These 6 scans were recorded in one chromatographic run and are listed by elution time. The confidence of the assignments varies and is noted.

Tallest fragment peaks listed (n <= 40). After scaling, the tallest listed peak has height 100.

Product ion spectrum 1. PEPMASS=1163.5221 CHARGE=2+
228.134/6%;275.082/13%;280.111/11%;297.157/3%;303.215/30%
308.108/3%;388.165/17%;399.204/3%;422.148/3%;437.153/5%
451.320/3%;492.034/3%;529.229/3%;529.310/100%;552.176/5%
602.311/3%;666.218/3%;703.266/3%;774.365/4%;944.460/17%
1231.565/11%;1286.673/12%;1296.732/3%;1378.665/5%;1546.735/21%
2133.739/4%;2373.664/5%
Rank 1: INC(cam)FEDPAFTADYHDPEKR at M+1 - 90%
Ion assignments: b2 (228.134) | int NC(cam) (275.082) | int C(cam)F-CO (280.111) | y2 (303.215) | int C(cam)F (308.108) | b3 (388.165) | int NC(cam)F (422.148) | int C(cam)FE (437.153) | y4 (529.310) | int C(cam)FED (552.176) | y7 (944.460) | y10 (1231.565) | y13 (1546.735)

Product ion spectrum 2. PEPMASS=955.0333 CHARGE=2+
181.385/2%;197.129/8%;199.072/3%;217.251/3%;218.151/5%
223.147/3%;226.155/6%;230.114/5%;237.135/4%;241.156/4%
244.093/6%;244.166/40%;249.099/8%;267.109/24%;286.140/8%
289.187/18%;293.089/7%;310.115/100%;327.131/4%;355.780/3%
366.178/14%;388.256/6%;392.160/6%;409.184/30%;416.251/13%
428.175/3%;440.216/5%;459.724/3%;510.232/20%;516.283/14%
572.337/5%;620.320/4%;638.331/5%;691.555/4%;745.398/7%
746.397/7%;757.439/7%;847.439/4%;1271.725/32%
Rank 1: (carb)-EHVTKPVVGYIAGVTAPK - 40%
Ion assignments: int PV (197.129) | y2-H2O (226.155) | int HV (237.135) | y2 (244.166) | b2 (310.115) | b3 (409.184) | y4 (416.251) | b4 (510.232) | int PVVGY (516.283) | y6 (572.337) | b5-H2O (620.320) | b5 (638.331)

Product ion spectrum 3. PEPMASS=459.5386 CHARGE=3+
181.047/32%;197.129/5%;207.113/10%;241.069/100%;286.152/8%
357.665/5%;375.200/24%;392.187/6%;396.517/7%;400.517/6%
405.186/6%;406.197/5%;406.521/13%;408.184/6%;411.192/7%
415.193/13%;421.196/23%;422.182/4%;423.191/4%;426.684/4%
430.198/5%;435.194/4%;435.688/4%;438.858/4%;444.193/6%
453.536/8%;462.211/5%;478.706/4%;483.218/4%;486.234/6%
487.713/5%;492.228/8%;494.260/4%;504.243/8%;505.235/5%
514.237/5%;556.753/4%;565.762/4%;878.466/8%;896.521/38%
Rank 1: DSFLASLTEAER and a calcium ion in place of two protons (+37.947 Da), position not fixed by the fragments - 30%
Ion assignments: y2-H2O (286.152) | y3 (375.200) | y10+++ (392.187) | y11+++ (421.196) | y7++ (422.182) | precursor-H2O+++ (453.536) | y9-H2O++ (505.235) | y9++ (514.237)

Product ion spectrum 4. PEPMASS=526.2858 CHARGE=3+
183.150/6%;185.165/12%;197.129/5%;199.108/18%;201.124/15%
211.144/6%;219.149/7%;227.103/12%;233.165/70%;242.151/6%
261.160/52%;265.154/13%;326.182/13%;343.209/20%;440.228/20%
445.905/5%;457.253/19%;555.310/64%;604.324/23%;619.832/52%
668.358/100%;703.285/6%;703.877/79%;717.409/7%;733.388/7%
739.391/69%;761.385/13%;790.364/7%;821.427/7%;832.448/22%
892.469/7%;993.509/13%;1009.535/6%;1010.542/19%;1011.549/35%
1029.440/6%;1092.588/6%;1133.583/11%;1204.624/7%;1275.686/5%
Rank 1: VAAPESLAVLFNPAR, carrying a sodium ion in place of a proton (+21.982 Da) at an undetermined site - 90%
Ion assignments: int SL (201.124) | int LF-CO (233.165) | b3 (242.151) | int LF (261.160) | y3-NH3 (326.182) | y3 (343.209) | y4-NH3 (440.228) | y12+++ (445.905) | y4 (457.253) | y5 (604.324) | y11++ (619.832) | y12++ (668.358) | y13++ (703.877) | y6 (717.409) | a8 (733.388) | y14++ (739.391) | b8 (761.385)

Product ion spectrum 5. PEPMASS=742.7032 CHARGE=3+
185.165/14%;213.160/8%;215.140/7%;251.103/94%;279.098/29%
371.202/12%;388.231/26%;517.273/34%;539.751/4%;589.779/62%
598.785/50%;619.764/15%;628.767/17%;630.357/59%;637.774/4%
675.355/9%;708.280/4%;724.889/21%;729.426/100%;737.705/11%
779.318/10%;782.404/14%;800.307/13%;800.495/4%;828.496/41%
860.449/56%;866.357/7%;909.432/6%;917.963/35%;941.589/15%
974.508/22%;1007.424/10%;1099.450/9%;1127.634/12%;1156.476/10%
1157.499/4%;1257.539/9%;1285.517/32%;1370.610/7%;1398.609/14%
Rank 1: DYLDGVDVAEGELVVLENVR + a sodium ion in place of a proton (+21.982 Da) (site open) - 90%
Ion assignments: int LV-CO (185.165) | int LV (213.160) | a2 (251.103) | b2 (279.098) | y3-NH3 (371.202) | y3 (388.231) | y4 (517.273) | y5 (630.357) | y12++ (675.355) | y13++ (724.889) | y6 (729.426) | y14++ (782.404) | y7 (828.496) | y16++ (860.449) | y17++ (917.963) | y8 (941.589) | y18++ (974.508) | b10 (1099.450) | y10 (1127.634) | b11 (1156.476) | b12 (1285.517) | a13 (1370.610) | b13 (1398.609)

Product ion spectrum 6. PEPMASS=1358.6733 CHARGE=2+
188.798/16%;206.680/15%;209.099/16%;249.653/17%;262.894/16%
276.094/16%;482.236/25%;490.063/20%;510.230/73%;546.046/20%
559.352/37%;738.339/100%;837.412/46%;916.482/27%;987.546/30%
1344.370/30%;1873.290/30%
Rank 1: VSDHALDVVMFAEANEAELDSILAR at M+1 - 60%
Ion assignments: a5 (482.236) | b5 (510.230) | y5 (559.352) | b7 (738.339) | b8 (837.412) | y9 (987.546)

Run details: Proteomics of empty E. coli prey bdelloplasts left after predation by a Bdellovibrio bacteriovorus mutant lacking the MIDAS adhesin gene bd0875. The aim was to show that predator proteins secreted during failed invasion remain in the dead prey. A single enriched sample was analysed. Conditions of this sample: organism: Escherichia coli prey with Bdellovibrio bacteriovorus predator; strain: B. bacteriovorus HD100 Δbd0875 on E. coli S17-1; material: empty bdelloplasts enriched by Percoll gradient; genotype: predator deletion of bd0875 (MIDAS adhesin). Digested with trypsin. MS/MS on Q Exactive, fragmentation by HCD.